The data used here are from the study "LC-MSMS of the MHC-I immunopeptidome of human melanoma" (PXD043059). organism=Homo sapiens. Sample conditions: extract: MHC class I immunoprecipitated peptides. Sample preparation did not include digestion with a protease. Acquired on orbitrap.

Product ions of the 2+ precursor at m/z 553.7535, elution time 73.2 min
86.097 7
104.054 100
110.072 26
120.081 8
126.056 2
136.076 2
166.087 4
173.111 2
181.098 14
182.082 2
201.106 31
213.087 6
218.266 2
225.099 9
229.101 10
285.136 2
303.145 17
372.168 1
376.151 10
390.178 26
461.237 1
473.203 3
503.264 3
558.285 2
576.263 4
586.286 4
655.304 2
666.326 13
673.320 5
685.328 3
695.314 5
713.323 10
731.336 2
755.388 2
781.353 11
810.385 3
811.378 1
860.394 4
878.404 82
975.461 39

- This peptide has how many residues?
  Its length is 9 residues.

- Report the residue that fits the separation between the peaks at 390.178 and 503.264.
  The gap comes to 113.086. The residue that fits is leucine or isoleucine (L/I), residue mass 113.084.

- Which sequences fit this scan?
  MPPDYISHF (0.99)

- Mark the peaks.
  {"y1": 166.087, "y2": 303.145, "y3": 390.178, "y4": 503.264, "y5": 666.326, "y6": 781.353, "y7": 878.404, "y8": 975.461, "b2": 229.101, "y2-H2O": 285.136, "y3-H2O": 372.168, "y7-H2O": 860.394, "a2": 201.106, "int. PD": 213.087, "int. SH": 225.099, "int. PDY": 376.151, "int. PPDY": 473.203, "int. PPDYI": 586.286, "int. PPDYIS": 673.320, "int. PDYISH": 713.323, "imm(L/I)": 86.097, "imm(M)": 104.054, "imm(H)": 110.072, "imm(F)": 120.081, "imm(Y)": 136.076}

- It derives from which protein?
  Inositol polyphosphate 4-phosphatase type II (INPP4B, O15327), residues 788 to 796.

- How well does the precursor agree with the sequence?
  Theoretical m/z 553.7524; mass error +2.0 ppm.

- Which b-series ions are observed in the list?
  b2.

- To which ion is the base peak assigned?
  The ion imm(M) gives the peak at m/z 104.054; it corresponds to the immonium ion of methionine.